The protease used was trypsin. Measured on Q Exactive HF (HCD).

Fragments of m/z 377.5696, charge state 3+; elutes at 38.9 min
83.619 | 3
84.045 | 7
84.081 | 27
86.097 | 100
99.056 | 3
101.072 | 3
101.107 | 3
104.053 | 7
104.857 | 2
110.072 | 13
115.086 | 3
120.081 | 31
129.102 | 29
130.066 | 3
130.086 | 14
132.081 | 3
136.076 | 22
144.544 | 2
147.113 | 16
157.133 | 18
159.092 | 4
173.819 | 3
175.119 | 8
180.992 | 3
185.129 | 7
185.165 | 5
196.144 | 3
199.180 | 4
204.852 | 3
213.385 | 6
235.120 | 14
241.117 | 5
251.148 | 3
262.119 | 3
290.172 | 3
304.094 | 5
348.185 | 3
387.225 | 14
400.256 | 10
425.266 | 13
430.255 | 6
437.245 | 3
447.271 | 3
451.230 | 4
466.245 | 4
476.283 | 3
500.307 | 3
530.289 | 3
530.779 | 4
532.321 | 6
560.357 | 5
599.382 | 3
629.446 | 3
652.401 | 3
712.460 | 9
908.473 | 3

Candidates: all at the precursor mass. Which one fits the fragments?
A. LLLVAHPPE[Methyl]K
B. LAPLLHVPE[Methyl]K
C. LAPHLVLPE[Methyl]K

Candidate C. b and y ions matched to peaks: 3 for A, 5 for B and 9 for C.

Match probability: 90%
Fragment annotation:
imm K-17: 84.08
imm L/I: 86.10
imm K: 101.11
imm H: 110.07
y1-18: 129.10
y1-17: 130.09
y1: 147.11
a2: 157.13
b2: 185.13
internal PH: 235.12
internal PE[Methyl]: 241.12
y2: 290.17
y3: 387.23
y7^2: 425.27
internal PHLV: 447.27
y4: 500.31
b5: 532.32
internal PHLVL: 560.36
y5: 599.38
y6: 712.46